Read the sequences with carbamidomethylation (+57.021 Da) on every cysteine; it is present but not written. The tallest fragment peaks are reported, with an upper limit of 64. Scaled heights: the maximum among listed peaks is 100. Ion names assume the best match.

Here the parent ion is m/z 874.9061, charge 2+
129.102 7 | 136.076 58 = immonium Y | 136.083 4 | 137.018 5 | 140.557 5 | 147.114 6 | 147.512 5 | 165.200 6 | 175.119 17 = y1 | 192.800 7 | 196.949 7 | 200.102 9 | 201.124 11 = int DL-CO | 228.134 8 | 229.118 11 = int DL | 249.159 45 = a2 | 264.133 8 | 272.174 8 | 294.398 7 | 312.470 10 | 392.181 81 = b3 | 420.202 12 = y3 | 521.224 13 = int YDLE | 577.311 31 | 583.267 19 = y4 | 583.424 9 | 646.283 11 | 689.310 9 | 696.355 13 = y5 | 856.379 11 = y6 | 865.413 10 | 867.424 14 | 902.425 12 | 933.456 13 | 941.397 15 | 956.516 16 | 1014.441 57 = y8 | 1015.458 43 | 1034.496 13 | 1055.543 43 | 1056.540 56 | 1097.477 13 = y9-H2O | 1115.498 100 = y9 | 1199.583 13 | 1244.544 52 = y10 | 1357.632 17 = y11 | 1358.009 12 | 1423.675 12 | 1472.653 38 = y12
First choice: LYDLETGTCIYMNR - high
Molecular formula: C75H117N19O25S2
Error: +3.8 ppm
Share of listed intensity explained: 57%
Protein: Clathrin heavy chain 1 (CLTC, Q00610)
Residues: 284-297
Species: Homo sapiens
Neutral mass: 1747.798 Da
Residues the ladder does not order: L1-Y2, G7-T8, M12-N13

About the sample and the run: Sample origin: Homo sapiens. Sample conditions: material: peripheral blood mononuclear cell nuclear extract; treatment: none (nuclear proteome); extract: nuclear extract, FASP digest; method: label-free, SAX fractionation; fraction: SAX pH 5. Fragmentation | HCD.